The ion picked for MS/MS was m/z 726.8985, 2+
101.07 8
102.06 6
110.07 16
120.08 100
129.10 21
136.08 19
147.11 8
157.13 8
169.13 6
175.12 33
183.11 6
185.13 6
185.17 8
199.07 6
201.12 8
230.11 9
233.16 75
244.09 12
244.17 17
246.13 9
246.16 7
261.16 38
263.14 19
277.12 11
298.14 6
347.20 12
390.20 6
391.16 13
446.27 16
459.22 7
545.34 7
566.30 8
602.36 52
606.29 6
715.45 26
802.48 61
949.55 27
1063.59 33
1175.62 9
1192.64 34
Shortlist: {"LFENFSLGVVTAR": "very high"}
Modifications: none
Elemental formula: C67H105N17O19
Error: +3.6 ppm
Share of listed intensity explained: 76%
Backbone bonds with an ion: 11 of 12
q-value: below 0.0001
Source protein: Restriction/modification enzyme (MXAN_1808, Q1DBB9)
Location: 1240-1252
Organism: Myxococcus xanthus
Residues the ladder does not order: L1-F2
Ions assigned: imm. F at 120.08; a2 at 233.16; y8 at 802.48; y6 at 602.36; b2 at 261.16; y11 at 1192.64; y10 at 1063.59; y1 at 175.12; y9 at 949.55; y7 at 715.45; y4 at 446.27; int FEN at 391.16; y3 at 347.20; int EN at 244.09; int FE at 277.12; y11-17 at 1175.62; int SL at 201.12; y2 at 246.16; y5 at 545.34; b3 at 390.20; int SL-18 at 183.11; imm. E at 102.06

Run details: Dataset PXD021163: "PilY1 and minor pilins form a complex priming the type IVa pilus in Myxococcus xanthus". The sample is from Myxococcus xanthus DK 1622. Experimental condition: strain: DK1622 derivative. Proteolysis was carried out with trypsin. Instrument | Q Exactive.